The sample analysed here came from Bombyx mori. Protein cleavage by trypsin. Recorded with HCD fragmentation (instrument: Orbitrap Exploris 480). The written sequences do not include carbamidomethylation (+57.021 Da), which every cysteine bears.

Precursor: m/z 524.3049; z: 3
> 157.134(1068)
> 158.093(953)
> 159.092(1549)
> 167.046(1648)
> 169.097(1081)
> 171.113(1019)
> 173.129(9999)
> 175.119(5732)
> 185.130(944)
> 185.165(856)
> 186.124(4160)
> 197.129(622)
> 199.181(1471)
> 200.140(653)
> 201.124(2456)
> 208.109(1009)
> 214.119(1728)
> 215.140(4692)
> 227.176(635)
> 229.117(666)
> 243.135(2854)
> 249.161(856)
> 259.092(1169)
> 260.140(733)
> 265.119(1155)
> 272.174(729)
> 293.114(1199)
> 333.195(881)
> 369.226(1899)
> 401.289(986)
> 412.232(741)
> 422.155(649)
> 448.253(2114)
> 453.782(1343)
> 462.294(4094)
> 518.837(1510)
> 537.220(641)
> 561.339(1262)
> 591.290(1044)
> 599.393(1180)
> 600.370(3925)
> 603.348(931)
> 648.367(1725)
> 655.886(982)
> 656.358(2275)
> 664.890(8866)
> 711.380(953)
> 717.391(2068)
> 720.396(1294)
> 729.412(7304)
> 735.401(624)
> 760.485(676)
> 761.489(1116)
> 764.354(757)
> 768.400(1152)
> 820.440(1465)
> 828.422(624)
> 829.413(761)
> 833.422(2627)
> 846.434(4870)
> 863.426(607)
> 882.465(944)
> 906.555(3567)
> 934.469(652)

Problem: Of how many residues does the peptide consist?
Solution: Residue count: 13.

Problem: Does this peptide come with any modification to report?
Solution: None.

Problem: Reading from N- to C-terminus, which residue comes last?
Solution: That is arginine (R).

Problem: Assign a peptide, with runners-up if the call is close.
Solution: IEEYIPARPLLTR
Confidence: 99%

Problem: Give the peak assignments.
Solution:
ion	m/z
y1-NH3	158.093
int(PA)	169.097
y1	175.119
y3-H2O++	186.124
int(LL-CO)	199.181
a2	215.140
int(LL)	227.176
b2	243.135
int(EE)	259.092
int(EY-CO)	265.119
int(EY)	293.114
int(EEY)	422.155
y8-NH3++	453.782
y8++	462.294
y9++	518.837
y5	599.393
y10++	600.370
y11-H2O++	655.886
y11++	664.890
y12++	729.412
y8-NH3	906.555

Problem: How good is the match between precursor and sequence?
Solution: Compared with the calculated m/z (524.3032), the error amounts to +3.2 ppm.

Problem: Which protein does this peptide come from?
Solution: Choline/ethanolamine kinase (A0A8R2GAK1), residues 289 to 301 (other genes whose proteins hold it: 3).

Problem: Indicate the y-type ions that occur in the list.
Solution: y1, y5, y8, y9, y10, y11 and y12.

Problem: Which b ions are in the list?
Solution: b2.